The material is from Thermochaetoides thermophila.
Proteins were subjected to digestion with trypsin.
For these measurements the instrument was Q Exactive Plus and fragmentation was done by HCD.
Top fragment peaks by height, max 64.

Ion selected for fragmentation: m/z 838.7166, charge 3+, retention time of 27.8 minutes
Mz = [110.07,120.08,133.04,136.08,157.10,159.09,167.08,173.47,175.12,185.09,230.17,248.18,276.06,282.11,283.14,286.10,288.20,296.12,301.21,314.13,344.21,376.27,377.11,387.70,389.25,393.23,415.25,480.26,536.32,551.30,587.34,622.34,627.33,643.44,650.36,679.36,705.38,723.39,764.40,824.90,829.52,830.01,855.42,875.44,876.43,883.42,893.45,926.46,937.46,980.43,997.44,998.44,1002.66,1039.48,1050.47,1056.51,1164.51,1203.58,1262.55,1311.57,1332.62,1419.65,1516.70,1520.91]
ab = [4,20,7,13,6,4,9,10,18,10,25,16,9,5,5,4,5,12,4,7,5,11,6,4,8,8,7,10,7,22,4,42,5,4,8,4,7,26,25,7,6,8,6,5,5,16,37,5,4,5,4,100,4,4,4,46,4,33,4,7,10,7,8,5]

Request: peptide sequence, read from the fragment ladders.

A precursor at m/z 838.7166 with charge 3+ means a neutral mass of 2513.128 Da.

y series, read from the C-terminus, beginning at water plus a proton (19.018):
y1 175.12: +156.10 = R
y2 288.20: +113.08 = L/I
y3 389.25: +101.05 = T
y4 536.32: +147.07 = F
y5 650.36: +114.04 = N
y6 764.40: +114.04 = N
y7 893.45: +129.05 = E
y8 1056.51: +163.06 = Y
y9 1203.58: +147.07 = F
y10 1332.62: +129.04 = E
y11 1419.65: +87.03 = S
y12 1516.70: +97.05 = P
Delta (MH+ - last y): 997.44 = a gap, left open

Beginning at a proton (1.007), read the b ions from the N-terminus:
b1 393.23: +392.22 = Y with the terminal +229.16
b2 480.26: +87.03 = S
b3 551.30: +71.04 = A
b4 622.34: +71.04 = A
b5 723.39: +101.05 = T
b6 883.42: +160.03 = C(+57.02)
b7 998.44: +115.02 = D
b? 1311.57: +313.13 = a gap, left open

Sequence matched: [+229.1629]-YSAATC[+57.0215]DPSEFYENNFTLR (theoretical mass 2513.137 Da). Telling L from I takes more than these masses.

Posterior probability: 0.99
Peak labels: 998.44: b(7), 1056.51: y(8), 622.34: b(4), 893.45: y(7), 1203.58: y(9), 723.39: b(5), 764.40: y(6), 230.17: intact tag, 551.30: b(3), 120.08: immonium F, 175.12: y(1), 883.42: b(6), 136.08: immonium Y, 296.12: internal PSE-H2O, 185.09: internal PS, 1332.62: y(10), 480.26: b(2), 167.08: internal PS-H2O, 276.06: internal C[+57.0215]D, 1516.70: y(12), 389.25: y(3), 650.36: y(5), 393.23: b(1), 705.38: b(5)-H2O, 536.32: y(4), 133.04: immonium C(cam), 1419.65: y(11), 314.13: internal PSE, 1311.57: b(10), 157.10: internal PS-CO, 377.11: internal TC[+57.0215]D, 855.42: a(6), 288.20: y(2), 980.43: b(7)-H2O, 875.44: y(7)-H2O, 1039.48: y(8)-NH3, 1164.51: b(9)-H2O